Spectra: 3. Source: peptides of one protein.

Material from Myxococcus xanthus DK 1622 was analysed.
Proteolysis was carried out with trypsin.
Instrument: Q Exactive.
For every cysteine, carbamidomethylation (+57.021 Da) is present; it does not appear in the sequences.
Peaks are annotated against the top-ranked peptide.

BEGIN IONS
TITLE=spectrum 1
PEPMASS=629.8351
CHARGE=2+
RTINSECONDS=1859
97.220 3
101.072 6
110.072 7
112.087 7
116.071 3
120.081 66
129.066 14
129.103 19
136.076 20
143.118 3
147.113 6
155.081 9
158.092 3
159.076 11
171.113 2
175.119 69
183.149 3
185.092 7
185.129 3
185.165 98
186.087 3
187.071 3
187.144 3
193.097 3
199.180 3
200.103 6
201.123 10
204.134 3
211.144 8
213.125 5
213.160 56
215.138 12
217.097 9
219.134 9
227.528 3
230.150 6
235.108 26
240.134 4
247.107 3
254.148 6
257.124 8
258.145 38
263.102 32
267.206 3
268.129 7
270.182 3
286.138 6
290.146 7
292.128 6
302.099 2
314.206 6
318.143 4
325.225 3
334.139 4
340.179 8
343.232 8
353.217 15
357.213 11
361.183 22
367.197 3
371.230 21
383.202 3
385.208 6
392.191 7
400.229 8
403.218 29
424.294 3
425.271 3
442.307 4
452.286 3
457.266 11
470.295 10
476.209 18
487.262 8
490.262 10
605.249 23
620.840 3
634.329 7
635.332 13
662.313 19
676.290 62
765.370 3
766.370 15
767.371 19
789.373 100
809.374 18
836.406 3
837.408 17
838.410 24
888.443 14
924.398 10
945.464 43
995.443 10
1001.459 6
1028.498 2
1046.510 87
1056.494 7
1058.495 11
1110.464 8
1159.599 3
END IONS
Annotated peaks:
y7: 789.373
a2: 185.165
y10: 1046.510
y1: 175.119
y6: 676.290
b2: 213.160
y9: 945.464
int TGV: 258.145
y5: 605.249
y3: 361.183
b4: 371.230
y4: 476.209
b4-H2O: 353.217
y8: 888.443
int LT: 215.138
int TG: 159.076
b5: 470.295
a4: 343.232
R-NH3 immonium: 112.087
y2: 290.146
b3: 314.206
int TGV-H2O: 240.134
int LT-CO: 187.144
int GVL: 270.182
b5-H2O: 452.286
y1-NH3: 158.092
int LA: 185.129
y11: 1159.599
int DA: 187.071
int DAD: 302.099
y10-H2O: 1028.498
Putative IDs:
1) VLTGVLAEDADR | 0.99
Probable second peptide in the scan: AGAGYAMFSPQR, charge 2, m/z 628.30; its peaks: b2 129.066, b3 200.103, b4 257.124, y3 400.229, y4 487.262, y5 634.329, y6 765.370, y7 836.406, y9 1056.494

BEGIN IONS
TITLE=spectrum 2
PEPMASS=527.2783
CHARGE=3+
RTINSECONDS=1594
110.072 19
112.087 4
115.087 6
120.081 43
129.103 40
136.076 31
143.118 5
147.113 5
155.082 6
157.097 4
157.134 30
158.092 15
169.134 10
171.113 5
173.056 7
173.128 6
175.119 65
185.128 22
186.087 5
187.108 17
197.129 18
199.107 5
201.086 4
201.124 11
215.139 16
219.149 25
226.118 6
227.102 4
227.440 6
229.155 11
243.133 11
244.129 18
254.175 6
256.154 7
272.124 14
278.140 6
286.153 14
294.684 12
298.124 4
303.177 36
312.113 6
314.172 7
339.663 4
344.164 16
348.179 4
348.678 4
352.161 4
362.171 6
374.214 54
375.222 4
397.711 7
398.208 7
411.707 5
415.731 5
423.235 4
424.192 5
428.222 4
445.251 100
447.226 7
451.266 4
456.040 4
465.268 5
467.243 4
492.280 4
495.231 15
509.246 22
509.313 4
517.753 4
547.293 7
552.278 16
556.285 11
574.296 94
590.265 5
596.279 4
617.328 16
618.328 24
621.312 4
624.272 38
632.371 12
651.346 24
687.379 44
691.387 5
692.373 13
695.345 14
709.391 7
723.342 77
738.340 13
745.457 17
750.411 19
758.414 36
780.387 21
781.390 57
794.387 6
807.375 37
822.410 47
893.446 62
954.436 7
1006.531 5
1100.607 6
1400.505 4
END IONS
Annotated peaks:
y5: 445.251
y6: 574.296
b8: 723.342
y1: 175.119
b10: 893.446
y4: 374.214
b9: 822.410
y7: 687.379
b7: 624.272
y3: 303.177
y8: 758.414
int AL-CO: 157.134
int AL: 185.128
H immonium: 110.072
int LE-CO: 215.139
y1-NH3: 158.092
b6: 495.231
int EAA: 272.124
a8: 695.345
y3-NH3: 286.153
y6-H2O: 556.285
int LE: 243.133
b10++: 447.226
int ALE: 314.172
b8++: 362.171
int VA: 171.113
b11: 1006.531
b9++: 411.707
int VA-CO: 143.118
b5: 424.192
y5-NH3: 428.222
a7: 596.279
R-NH3 immonium: 112.087
int AE: 201.086
Putative IDs:
1) AGSAHAEVVALEAAGAR | 0.99

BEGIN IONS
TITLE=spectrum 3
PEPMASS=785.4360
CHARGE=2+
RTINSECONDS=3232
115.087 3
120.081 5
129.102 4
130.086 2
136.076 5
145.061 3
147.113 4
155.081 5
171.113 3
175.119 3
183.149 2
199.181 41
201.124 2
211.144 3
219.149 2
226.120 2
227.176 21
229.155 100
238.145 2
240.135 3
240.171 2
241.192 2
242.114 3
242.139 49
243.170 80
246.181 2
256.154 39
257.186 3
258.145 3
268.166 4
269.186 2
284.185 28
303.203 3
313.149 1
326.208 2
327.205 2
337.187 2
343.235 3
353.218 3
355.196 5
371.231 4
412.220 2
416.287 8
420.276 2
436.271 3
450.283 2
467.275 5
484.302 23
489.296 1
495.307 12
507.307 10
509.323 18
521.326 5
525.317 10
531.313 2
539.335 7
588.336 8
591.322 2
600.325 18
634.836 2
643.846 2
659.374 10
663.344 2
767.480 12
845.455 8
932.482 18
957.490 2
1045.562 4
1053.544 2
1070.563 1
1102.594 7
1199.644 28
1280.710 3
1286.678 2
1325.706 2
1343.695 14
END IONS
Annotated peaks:
y2-NH3: 229.155
a2: 199.181
y12: 1199.644
b2: 227.176
y12++: 600.325
y9: 932.482
y14: 1343.695
y7: 659.374
y8: 845.455
y6: 588.336
y4: 416.287
y11: 1102.594
int PG: 155.081
int IGSP: 355.196
int PGL: 268.166
b4: 371.231
y1: 147.113
y10: 1045.562
y1-H2O: 129.102
y3: 303.203
int IGS: 258.145
a4: 343.235
int IGS-H2O: 240.135
b4-H2O: 353.218
int GS: 145.061
int GSP: 242.114
int IG: 171.113
y12-H2O++: 591.322
y13++: 643.846
y14-H2O++: 663.344
y1-NH3: 130.086
y13-H2O++: 634.836
int LS: 201.124
y5: 531.313
y13: 1286.678
y2: 246.181
Putative IDs:
1) LIGSPGLSWAGDLGVK | 0.99

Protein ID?
Riboflavin biosynthesis protein RibD (ribD, Q1D347).

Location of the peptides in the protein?
AGSAHAEVVALEAAGAR (71-87), VLTGVLAEDADR (147-158), LIGSPGLSWAGDLGVK (346-361).

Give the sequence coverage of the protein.
45/387 residues (12%).